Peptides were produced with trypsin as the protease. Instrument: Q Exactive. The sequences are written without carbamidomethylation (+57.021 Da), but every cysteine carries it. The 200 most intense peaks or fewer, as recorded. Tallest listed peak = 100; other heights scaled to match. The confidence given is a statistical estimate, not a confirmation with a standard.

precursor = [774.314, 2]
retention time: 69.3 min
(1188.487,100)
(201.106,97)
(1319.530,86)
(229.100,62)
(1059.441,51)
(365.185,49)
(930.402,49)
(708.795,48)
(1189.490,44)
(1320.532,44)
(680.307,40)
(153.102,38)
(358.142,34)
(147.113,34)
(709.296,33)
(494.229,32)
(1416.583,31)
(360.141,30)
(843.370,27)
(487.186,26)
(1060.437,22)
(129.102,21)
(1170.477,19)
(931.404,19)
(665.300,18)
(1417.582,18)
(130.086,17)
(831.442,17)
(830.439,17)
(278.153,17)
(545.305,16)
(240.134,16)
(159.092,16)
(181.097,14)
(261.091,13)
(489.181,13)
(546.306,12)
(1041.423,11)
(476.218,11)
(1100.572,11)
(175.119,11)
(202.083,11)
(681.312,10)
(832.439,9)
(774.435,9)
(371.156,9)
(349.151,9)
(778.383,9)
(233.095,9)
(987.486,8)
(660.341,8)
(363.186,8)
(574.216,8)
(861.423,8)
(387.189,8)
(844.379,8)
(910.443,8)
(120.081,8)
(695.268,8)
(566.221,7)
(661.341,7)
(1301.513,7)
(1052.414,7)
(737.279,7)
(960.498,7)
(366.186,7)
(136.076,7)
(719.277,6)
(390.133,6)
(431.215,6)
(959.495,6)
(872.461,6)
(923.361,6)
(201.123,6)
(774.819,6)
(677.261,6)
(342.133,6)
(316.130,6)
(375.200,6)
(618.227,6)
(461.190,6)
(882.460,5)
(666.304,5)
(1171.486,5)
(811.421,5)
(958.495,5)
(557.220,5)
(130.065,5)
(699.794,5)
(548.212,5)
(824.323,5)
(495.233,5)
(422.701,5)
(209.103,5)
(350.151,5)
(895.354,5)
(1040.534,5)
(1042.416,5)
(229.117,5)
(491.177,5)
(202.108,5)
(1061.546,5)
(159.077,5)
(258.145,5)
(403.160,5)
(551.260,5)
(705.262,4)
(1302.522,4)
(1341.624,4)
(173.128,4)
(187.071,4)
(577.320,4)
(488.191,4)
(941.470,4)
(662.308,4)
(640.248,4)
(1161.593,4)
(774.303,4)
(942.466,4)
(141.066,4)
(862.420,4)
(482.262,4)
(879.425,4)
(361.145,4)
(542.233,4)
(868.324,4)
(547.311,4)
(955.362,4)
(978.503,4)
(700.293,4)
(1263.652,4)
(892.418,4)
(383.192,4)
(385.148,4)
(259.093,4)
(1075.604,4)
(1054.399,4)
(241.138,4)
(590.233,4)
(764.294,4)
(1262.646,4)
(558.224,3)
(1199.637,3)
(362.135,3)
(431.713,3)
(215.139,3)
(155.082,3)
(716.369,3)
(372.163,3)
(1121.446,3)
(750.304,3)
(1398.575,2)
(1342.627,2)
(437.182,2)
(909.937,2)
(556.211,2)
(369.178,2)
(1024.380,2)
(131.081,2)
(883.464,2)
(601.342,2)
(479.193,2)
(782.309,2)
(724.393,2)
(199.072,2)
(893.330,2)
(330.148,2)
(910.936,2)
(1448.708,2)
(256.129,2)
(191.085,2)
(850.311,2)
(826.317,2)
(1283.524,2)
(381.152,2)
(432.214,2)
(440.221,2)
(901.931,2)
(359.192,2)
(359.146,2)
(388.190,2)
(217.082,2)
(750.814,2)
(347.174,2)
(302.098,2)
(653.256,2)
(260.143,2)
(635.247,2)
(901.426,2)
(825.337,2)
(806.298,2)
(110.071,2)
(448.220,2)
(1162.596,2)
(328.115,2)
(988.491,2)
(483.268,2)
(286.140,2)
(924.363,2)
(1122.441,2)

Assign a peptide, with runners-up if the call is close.
MPMEESYWESMK (0.99)

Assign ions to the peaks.
1188.49 y9
201.11 a2
1319.53 y10
229.10 b2
1059.44 y8
365.19 y3
930.40 y7
708.80 y11^2+
1189.49 y9 13C
1320.53 y10 13C
680.31 y5
358.14 internal PME
147.11 y1
709.30 y11^2+ 13C
494.23 y4
1416.58 y11
360.14 b3
843.37 y6
487.19 internal PMEE
1060.44 y8 13C
129.10 y1-H2O
1170.48 y9-H2O
931.40 y7 13C
1417.58 y11 13C
130.09 y1-NH3
278.15 y2
159.09 Imm-W
261.09 internal ME
489.18 b4
476.22 y4-H2O
681.31 y5 13C
233.10 internal ME-CO
574.22 internal PMEES
844.38 y6 13C
566.22 internal ESYW
1301.51 y10-H2O
737.28 internal PMEESY
366.19 y3 13C
136.08 Imm-Y
390.13 internal MEE
677.26 a6
342.13 b3-H2O
316.13 internal WE
618.23 b5
461.19 a4
1171.49 y9-H2O 13C
699.79 y11-H2O^2+
495.23 y4 13C
350.15 internal YW
202.11 a2 13C
403.16 internal WES
705.26 b6
1302.52 y10-H2O 13C
488.19 internal PMEE 13C
361.15 b3 13C
868.32 b7
700.29 y11-H2O^2+ 13C
385.15 internal WES-H2O
259.09 internal EE
1054.40 b8
590.23 a5
1398.58 y11-H2O
437.18 internal SYW
479.19 internal YWE
199.07 internal ES-H2O
850.31 b7-H2O
359.15 internal PME 13C
217.08 internal ES
347.17 y3-H2O
260.14 y2-H2O
Probable co-eluting peptide: HAGDLGNITVGEDGTASFTITDK/3 at m/z 773.71, with b2 209.10, y3 363.19, b4 381.15, b6 551.26, y5 577.32, b7 665.30, y6 724.39, b8 778.38, y7 811.42, y8 882.46, b10 978.50, y13 1341.62